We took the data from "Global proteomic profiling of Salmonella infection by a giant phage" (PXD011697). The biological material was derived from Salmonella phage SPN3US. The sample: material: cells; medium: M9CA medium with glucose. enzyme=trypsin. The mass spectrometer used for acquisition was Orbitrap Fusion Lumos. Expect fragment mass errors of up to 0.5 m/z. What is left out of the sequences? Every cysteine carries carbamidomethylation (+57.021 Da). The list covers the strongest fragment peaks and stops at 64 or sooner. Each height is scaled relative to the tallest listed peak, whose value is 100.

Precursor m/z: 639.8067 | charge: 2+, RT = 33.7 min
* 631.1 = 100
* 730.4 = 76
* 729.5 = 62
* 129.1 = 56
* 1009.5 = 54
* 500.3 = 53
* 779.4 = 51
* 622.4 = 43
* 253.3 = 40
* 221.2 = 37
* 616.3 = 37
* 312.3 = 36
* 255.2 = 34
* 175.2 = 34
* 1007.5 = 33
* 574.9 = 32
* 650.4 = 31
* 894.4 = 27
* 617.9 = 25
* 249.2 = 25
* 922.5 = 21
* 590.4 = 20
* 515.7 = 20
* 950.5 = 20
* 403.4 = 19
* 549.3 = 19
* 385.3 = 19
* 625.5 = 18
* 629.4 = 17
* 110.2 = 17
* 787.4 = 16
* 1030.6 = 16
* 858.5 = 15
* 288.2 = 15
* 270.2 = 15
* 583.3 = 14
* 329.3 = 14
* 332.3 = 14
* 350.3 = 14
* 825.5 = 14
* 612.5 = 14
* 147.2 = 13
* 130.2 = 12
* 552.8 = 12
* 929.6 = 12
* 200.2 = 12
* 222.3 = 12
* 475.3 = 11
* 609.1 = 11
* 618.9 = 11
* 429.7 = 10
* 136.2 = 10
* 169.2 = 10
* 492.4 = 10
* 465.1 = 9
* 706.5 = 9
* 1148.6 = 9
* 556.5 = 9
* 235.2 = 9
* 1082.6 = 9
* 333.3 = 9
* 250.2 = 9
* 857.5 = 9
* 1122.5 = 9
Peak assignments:
y1 +R	175.2
y3 +GP	329.3
y4 +Y	492.4
y5 +G	549.3
y6 +T	650.4
y7 +E	779.4
y8 +D	894.4
y9 +D	1009.5
y10(2+) +R	583.3
b2 +LR	270.2
b3 +D	385.3
b4 +D	500.3
b5 +E	629.4
b6 +T	730.4
b7 +G	787.4
b8 +Y	950.5
b9 +G	1007.5
y2-NH3	255.2
y4-NH3	475.3
y10-NH3	1148.6
b2-NH3	253.3
a8	922.5
p-H2O(2+)	631.1
imm(Y)	136.2
Possible identities:
#1 LRDDETGYGPR - 0.99
Calculated monoisotopic mass: 1277.6000 Da | Backbone bonds with an ion: 10 of 10